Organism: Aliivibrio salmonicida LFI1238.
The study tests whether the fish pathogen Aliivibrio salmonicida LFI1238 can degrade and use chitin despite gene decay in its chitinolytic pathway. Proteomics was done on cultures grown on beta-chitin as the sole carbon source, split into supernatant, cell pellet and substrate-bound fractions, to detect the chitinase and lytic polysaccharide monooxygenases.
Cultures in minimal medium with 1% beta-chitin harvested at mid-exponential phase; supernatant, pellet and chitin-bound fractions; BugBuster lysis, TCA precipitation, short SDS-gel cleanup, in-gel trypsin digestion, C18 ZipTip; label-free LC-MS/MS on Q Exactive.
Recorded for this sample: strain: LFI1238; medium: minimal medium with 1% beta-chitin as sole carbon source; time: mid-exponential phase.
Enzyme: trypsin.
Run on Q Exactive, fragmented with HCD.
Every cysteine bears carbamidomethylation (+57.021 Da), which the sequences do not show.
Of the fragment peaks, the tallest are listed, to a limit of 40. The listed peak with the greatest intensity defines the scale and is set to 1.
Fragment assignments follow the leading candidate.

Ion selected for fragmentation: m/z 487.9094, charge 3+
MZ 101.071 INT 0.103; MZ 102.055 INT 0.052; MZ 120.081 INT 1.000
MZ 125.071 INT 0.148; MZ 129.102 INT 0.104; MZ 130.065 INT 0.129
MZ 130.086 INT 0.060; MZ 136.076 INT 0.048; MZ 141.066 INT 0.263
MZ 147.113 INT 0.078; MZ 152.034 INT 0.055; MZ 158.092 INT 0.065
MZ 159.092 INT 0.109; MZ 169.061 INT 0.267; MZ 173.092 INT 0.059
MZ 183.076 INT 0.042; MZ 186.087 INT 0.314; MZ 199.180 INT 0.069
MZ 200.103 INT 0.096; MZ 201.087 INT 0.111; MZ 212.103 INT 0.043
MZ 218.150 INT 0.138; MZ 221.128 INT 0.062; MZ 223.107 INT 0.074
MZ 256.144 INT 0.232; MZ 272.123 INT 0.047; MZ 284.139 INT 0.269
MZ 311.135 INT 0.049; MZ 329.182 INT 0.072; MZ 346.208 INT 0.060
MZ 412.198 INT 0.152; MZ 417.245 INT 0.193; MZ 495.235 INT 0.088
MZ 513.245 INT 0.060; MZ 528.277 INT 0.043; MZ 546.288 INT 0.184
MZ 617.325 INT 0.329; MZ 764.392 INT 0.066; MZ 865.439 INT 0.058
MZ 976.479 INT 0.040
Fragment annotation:
147.113,y1 +K
218.150,y2 +A
346.208,y3 +Q
417.245,y4 +A
546.288,y5 +E
617.325,y6 +A
764.392,y7 +F
865.439,y8 +T
186.087,b2 +AN
129.102,y1-H2O
130.086,y1-NH3
329.182,y3-NH3
528.277,y5-H2O
976.479,y9-NH3
169.061,b2-NH3
158.092,a2
173.092,internal AE-CO
183.076,internal AE-H2O
200.103,internal AQ
201.087,internal AE
212.103,internal NP
256.144,internal PW-CO
272.123,internal AEA
284.139,internal PW
412.198,internal PWQ
513.245,internal PWQT
101.071,imm Q
102.055,imm E
120.081,imm F
159.092,imm W
Putative IDs: {"ANPWQTFAEAQAK": 0.99}
Modifications: none | Calculated mass: 1460.7048 Da | Error: +1.1 ppm | Matched intensity: 82% | Bonds covered: 9 of 12 | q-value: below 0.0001 | Neutral mass: 1460.706 Da